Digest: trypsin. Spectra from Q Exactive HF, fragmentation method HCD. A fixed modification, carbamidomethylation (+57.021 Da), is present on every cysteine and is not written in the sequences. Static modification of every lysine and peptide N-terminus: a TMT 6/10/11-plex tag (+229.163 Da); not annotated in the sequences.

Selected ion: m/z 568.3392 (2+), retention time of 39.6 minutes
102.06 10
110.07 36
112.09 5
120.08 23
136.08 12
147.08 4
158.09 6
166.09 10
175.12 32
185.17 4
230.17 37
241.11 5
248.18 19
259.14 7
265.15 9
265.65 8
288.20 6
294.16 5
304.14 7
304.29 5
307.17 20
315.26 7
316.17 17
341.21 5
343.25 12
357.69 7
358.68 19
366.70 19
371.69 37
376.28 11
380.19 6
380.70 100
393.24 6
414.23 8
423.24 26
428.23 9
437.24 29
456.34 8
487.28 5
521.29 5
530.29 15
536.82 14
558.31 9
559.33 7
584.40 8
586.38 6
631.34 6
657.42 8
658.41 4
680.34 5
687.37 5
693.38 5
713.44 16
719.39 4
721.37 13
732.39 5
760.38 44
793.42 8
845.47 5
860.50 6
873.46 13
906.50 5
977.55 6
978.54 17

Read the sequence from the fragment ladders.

From precursor m/z 568.3392 and charge 2+, the neutral mass comes to 1134.664 Da.

The y ions, taken from the C-terminus, build up from water plus a proton (19.018):
y1 175.12: +156.10 = R
y3 423.24: +248.12 = maybe F + T; order not shown
y5 680.34: +257.10 = maybe A + W, or C(+57.02) + P, or E + Q; order not shown
y6 793.42: +113.08 = L/I
From the final y ion to the full peptide (MH+): 342.25 = L/I with the terminal +229.16

b ions in order from the N-terminus, measured from a proton (1.007):
b1 343.25: +342.24 = L/I with the terminal +229.16
b2 456.34: +113.09 = L/I
b3 584.40: +128.06 = Q
b4 713.44: +129.04 = E
Last b ion to whole peptide (MH+, less water): 404.22 = an unassigned stretch

So far the sequence reads LLQE<248.12>R, with masses in place of the unread parts. Each L may be isoleucine.

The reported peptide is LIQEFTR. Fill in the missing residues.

248.12: FT, 248.116 by calculation
Calculated mass 1134.660 Da; observed 1134.664 Da.

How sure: 98%
Peak annotations:
230.17  tag ion
175.12  y1
423.24  y3
120.08  imm F
713.44  b4
343.25  b1
102.06  imm E
793.42  y6
456.34  b2
584.40  b3
315.26  a1
259.14  y2-NH3
158.09  y1-NH3
680.34  y5
112.09  imm R-NH3